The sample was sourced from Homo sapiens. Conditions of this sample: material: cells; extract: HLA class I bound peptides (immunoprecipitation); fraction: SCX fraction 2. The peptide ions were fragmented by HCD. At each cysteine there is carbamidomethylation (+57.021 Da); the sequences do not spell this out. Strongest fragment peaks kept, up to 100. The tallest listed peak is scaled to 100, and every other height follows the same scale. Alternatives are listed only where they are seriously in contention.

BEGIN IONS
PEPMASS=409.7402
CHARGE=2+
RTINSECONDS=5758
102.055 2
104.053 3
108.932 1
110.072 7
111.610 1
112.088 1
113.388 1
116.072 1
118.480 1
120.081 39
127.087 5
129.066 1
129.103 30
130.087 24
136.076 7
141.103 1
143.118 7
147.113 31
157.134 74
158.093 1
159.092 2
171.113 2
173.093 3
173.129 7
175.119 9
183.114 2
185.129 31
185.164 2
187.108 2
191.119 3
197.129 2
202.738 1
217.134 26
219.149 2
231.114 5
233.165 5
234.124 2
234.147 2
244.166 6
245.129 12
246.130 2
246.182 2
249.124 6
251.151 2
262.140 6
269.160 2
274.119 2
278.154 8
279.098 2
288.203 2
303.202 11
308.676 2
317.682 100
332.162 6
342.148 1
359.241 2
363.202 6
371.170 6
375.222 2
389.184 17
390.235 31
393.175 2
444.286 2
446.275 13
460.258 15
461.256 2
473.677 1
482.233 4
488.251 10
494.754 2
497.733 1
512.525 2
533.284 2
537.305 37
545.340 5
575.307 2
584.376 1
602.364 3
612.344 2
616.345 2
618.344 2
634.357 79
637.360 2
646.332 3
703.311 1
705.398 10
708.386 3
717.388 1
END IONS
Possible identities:
* LAPFSGVK, 0.99
Modified residues: none
Calculated mass: 817.4698 Da
Precursor mass error: -4.8 ppm
Intensity explained: 73%
From protein: Nuclear receptor corepressor 2 (NCOR2, Q9Y618)
Location: 1161-1168
Taxon: Homo sapiens
Residues the ladder does not order: none
What each peak is:
immonium F: 120.081
y1-H2O: 129.103
y1-NH3: 130.087
y1: 147.113
a2: 157.134
b2: 185.129
y4-NH3^2: 187.108
internal-PF-CO: 217.134
internal-PF: 245.129
y2: 246.182
y3: 303.202
y6-H2O^2: 308.676
y6^2: 317.682
internal-PFS: 332.162
internal-PFSG: 389.184
y4: 390.235
internal-PFSGV: 488.251
y5: 537.305
y6-H2O: 616.345
y6: 634.357
y7: 705.398